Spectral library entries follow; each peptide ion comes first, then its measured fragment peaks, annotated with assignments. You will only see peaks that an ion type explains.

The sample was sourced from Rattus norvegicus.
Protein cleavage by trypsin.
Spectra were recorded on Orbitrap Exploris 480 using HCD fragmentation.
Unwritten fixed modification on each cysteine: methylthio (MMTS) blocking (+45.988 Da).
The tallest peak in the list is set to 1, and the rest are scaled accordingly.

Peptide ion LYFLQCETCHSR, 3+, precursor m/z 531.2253
* {110.072, 0.10} <H immonium>
* {120.081, 0.66} <F immonium>
* {136.076, 1.00} <Y immonium>
* {175.119, 0.08} <y1>
* {249.160, 0.73} <a2>
* {262.151, 0.11} <y2>
* {277.155, 0.22} <b2>
* {399.210, 0.09} <y3>
* {519.173, 0.18} <y8-H2O^2>
* {519.670, 0.36} <y8-NH3^2>
* {528.182, 0.09} <y8^2>
* {548.207, 0.09} <y4>
* {584.723, 0.14} <y9^2>
* {649.252, 0.18} <y5>
* {658.259, 0.08} <y10^2>
* {778.292, 0.16} <y6>
* {927.293, 0.63} <y7>
* {1055.348, 0.35} <y8>
* {1168.438, 0.09} <y9>
Certainty: very high

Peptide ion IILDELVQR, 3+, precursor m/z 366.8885
* {158.093, 0.06} <y1-NH3>
* {175.119, 0.37} <y1>
* {199.180, 0.46} <a2>
* {201.124, 0.14} <internal LD-CO>
* {227.175, 0.38} <b2>
* {228.134, 0.07} <internal VQ>
* {229.117, 0.16} <internal LD>
* {243.135, 0.04} <internal EL>
* {245.077, 0.12} <internal DE>
* {286.151, 0.21} <y2-NH3>
* {303.177, 0.82} <y2>
* {340.261, 0.04} <b3>
* {342.203, 0.06} <internal ILD>
* {358.162, 0.29} <internal LDE>
* {385.218, 0.04} <y3-NH3>
* {402.246, 1.00} <y3>
* {455.289, 0.12} <b4>
* {471.246, 0.26} <internal ILDE>
* {515.333, 0.11} <y4>
* {584.331, 0.12} <b5>
* {644.378, 0.09} <y5>
* {759.394, 0.17} <y6>
Certainty: very high

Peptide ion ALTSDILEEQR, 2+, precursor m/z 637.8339
* {157.133, 0.93} <a2>
* {161.092, 0.10} <internal TS-CO>
* {171.076, 0.09} <internal TS-H2O>
* {175.119, 0.10} <y1>
* {185.128, 0.71} <b2>
* {187.145, 0.04} <internal LT-CO>
* {189.087, 0.13} <internal TS>
* {215.139, 0.07} <internal LT>
* {258.108, 0.07} <internal EQ>
* {268.166, 0.06} <b3-H2O>
* {286.104, 0.15} <internal TSD-H2O>
* {286.177, 0.19} <b3>
* {303.178, 0.23} <y2>
* {304.114, 0.26} <internal TSD>
* {355.201, 0.07} <b4-H2O>
* {417.198, 0.09} <internal LTSD>
* {432.220, 0.23} <y3>
* {470.224, 0.13} <b5-H2O>
* {488.233, 0.14} <b5>
* {536.769, 0.06} <y9-H2O^2>
* {561.262, 0.49} <y4>
* {583.309, 0.07} <b6-H2O>
* {593.312, 0.05} <y10-H2O^2>
* {628.828, 0.13} <prec-H2O^2>
* {674.346, 0.94} <y5>
* {787.431, 0.53} <y6>
* {902.457, 0.57} <y7>
* {971.477, 0.05} <y8-H2O>
* {989.490, 0.80} <y8>
* {1072.528, 0.07} <y9-H2O>
* {1090.536, 1.00} <y9>
Certainty: very high